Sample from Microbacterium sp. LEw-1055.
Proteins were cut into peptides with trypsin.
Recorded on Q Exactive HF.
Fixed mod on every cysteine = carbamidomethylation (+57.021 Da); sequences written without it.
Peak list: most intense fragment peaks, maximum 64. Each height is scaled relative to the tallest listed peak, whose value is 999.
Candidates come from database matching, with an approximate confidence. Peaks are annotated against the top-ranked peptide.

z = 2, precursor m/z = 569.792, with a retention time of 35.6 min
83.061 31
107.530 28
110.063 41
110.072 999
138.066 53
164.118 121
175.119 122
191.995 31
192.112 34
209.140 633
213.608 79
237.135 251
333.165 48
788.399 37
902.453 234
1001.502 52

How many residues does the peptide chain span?
Peptide length = 9 residues.

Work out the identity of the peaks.
110.072 imm H; 209.140 a2; 237.135 b2; 902.453 y7; 175.119 y1; 1001.502 y8; 333.165 b3-H2O; 788.399 y6

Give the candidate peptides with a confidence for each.
- HVNGQWLER [very high]

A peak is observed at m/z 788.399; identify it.
m/z 788.399 = y6; the last 6 residues (GQWLER), charge 1+.